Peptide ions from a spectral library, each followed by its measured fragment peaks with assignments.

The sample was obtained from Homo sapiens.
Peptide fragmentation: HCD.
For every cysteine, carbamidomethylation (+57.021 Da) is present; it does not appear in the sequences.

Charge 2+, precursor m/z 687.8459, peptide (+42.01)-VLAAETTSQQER
102.055 12 Imm-E
115.087 8 int. AA-CO
120.081 9
129.103 21
136.076 8
143.082 7 int. AA
143.119 7
147.113 15
157.135 8 int. LA-CO
158.093 7 y_1-NH3
175.119 64 y_1
185.128 19 int. LA
199.180 15
201.087 12 int. AE
201.123 13
227.176 8 a_2
229.120 8
241.156 8
245.077 10
246.157 7
255.170 100 b_2
272.126 8 int. AAE
284.198 7
288.203 86
304.161 10 y_2
326.207 77 b_3
327.207 10
397.245 21 b_4
400.172 6
417.245 21
432.221 8 y_3
560.283 6 y_4
647.311 24 y_5
748.357 28 y_6
849.406 41 y_7
960.437 9 y_8-H2O
978.447 42 y_8
1031.474 7 y_9-H2O
1049.484 39 y_9
1120.521 15 y_10
Confidence: 0.99

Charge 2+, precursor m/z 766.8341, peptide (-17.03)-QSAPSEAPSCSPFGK
101.071 18 Imm-Q
102.055 16 Imm-E
120.081 20 Imm-F
129.102 36 y_1-H2O
136.076 15
147.113 12 y_1
157.097 37
166.086 12
167.081 34
175.119 33
185.092 33
199.071 12 b_2
204.134 23 y_2
217.082 10
217.136 25
242.186 12
244.093 13
245.131 12
246.156 16
265.118 15
288.119 12 int. SEA
296.124 39 int. PSE-H2O
299.099 11
314.134 35 int. PSE
328.206 10
339.166 12 a_4
367.161 28 b_4
385.172 43 int. APSE
448.255 44 y_4
535.288 15 y_5
565.222 11 b_6-H2O
570.337 26
632.284 9 y_12++
695.321 10 y_6
782.349 10 y_7
857.485 17
879.404 100 y_8
950.441 36 y_9
1056.536 29
1057.524 13
Confidence: 0.99